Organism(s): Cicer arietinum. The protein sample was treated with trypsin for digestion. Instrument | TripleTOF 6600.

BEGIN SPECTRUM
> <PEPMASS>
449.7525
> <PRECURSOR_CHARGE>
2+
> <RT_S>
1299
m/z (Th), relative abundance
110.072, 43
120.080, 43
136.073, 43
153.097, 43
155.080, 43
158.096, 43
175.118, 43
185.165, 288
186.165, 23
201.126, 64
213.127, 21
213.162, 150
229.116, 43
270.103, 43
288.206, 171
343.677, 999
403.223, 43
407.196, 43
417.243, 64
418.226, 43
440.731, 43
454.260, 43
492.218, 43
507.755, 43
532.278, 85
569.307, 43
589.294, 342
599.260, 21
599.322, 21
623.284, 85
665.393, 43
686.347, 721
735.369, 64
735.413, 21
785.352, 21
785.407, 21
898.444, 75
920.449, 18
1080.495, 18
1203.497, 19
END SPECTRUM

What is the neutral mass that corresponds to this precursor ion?
Result 897.490 Da; calc: (m/z − 1.00728) × 2.

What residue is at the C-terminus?
R, that is, arginine.

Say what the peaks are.
175.118: y1 | 288.206: y2 | 417.243: y3 | 532.278: y4 | 589.294: y5 | 686.347: y6 | 343.677: y6^2 | 785.407: y7 | 213.162: b2 | 185.165: a2 | 155.080: PG internal

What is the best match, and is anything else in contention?
LVPGDELR - secure, 99%

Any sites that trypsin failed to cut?
None were missed.

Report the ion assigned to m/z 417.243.
m/z 417.243 represents y3, namely the last 3 residues (ELR), charge 1+.